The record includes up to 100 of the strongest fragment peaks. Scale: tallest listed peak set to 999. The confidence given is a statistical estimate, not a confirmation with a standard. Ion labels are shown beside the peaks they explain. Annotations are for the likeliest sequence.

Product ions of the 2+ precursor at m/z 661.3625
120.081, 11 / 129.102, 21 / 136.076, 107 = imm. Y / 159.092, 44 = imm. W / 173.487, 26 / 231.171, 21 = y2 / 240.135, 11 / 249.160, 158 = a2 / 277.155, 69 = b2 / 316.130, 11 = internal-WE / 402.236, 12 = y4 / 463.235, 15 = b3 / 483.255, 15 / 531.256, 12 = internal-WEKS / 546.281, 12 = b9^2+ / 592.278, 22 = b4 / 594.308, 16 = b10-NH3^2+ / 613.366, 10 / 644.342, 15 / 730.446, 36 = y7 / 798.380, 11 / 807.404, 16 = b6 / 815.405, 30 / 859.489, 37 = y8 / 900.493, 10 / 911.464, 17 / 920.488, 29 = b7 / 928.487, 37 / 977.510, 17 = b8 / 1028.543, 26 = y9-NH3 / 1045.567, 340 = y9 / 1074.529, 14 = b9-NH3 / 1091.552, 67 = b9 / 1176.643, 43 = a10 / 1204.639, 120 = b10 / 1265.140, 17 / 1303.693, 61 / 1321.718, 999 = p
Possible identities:
* YIWEKSIGNLV (confidence 99%)
Elemental formula: C63H96N14O17
Theoretical neutral mass: 1320.7078 Da
Explained intensity: 88%
Bonds covered: 8 of 10
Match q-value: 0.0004
Stretches of unproven order: Y1-I2, K5-S6

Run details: Source species: Homo sapiens. Sample details: run type: fraction series; strain: SK-N-MC expressing HLA-A*02:01; material: cells; health: Ewing sarcoma; treatment: untreated; extract: HLA class I peptides (bb7.2 immunoprecipitation); fraction: 2. The analysis was done without digesting the sample with a protease. Instrument | Orbitrap Fusion.